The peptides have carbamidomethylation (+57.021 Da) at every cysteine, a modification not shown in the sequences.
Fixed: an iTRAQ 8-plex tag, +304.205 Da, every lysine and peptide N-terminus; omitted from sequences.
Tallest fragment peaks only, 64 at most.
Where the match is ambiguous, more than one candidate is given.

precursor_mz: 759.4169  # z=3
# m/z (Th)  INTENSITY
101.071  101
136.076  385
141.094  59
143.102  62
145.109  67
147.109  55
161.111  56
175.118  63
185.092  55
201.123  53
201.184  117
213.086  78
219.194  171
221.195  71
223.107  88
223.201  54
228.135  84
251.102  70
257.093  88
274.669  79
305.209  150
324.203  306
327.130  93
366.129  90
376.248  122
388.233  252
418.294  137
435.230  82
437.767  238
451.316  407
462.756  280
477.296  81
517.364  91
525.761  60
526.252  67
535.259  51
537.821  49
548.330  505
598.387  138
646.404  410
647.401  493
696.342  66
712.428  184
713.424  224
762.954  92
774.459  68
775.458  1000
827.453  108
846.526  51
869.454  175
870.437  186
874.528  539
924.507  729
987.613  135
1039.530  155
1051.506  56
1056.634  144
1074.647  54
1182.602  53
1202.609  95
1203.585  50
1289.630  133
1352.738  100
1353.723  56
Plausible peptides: {"ATAVQVLSYDPDNFK": "99%"}
Mods: only the fixed ones; Chemical formula: C89[13C]14H162N24[15N]2O31; Calculated monoisotopic mass: 2275.2310 Da; Backbone bonds with an ion: 14 of 14; Species: Phaeodactylum tricornutum; Residues whose order the peaks leave open: none
Assignments: 101.071 [Imm-Q] | 136.076 [Imm-Y] | 185.092 [DP-CO internal] | 201.123 [LS internal] | 213.086 [DP internal] | 223.107 [SY-CO internal] | 228.135 [VQ internal] | 251.102 [SY internal] | 305.209 [tag ion] | 327.130 [PDN internal] | 366.129 [SYD internal] | 376.248 [b1] | 451.316 [y1] | 462.756 [y5^2+] | 477.296 [b2] | 548.330 [b3] | 598.387 [y2] | 647.401 [b4] | 712.428 [y3] | 775.458 [b5] | 827.453 [y4] | 874.528 [b6] | 924.507 [y5] | 987.613 [b7] | 1039.530 [y6] | 1056.634 [b8-H2O] | 1074.647 [b8] | 1202.609 [y7] | 1289.630 [y8] | 1352.738 [b10]

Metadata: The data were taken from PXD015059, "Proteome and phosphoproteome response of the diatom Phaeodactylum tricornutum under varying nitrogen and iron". Sample species: Phaeodactylum tricornutum. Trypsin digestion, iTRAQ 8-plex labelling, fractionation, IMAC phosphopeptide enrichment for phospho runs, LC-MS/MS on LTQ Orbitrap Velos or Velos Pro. Conditions of this sample: material: cells. Proteolysis: trypsin. Measured on LTQ Orbitrap Velos.